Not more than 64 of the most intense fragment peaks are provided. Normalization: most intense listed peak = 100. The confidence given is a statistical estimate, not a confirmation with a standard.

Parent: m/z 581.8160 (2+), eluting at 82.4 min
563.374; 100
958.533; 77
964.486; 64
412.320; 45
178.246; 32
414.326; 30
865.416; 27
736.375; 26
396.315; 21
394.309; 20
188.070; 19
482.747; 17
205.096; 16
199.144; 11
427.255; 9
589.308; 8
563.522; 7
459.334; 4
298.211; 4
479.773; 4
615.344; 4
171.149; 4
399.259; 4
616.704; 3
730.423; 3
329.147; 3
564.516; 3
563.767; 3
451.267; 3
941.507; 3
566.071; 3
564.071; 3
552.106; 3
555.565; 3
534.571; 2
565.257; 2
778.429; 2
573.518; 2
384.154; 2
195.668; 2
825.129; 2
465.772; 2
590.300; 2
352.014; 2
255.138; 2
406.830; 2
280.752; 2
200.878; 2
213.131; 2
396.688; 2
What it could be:
- VVVEFRDLW - 99%
Chemical formula: C56H83N13O14 | Calculated monoisotopic mass: 1161.6182 Da | Precursor error: -0.7 ppm | Explained intensity: 45% | Bond coverage: 6 of 8 | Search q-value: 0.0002 | Organism: Homo sapiens | Neutral mass: 1161.617 Da
Fragment annotation: 171.149 a2, 199.144 b2, 205.096 y1, 298.211 b3, 399.259 a4, 427.255 b4, 479.773 b8²⁺, 482.747 y7²⁺, 589.308 y4, 730.423 b6, 736.375 y5, 865.416 y6, 941.507 b8-NH3, 958.533 b8, 964.486 y7

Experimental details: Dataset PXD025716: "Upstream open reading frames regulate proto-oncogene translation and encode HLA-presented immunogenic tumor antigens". The sample derives from Homo sapiens. Prep note: protease digestion skipped. Peptides were fragmented with CID.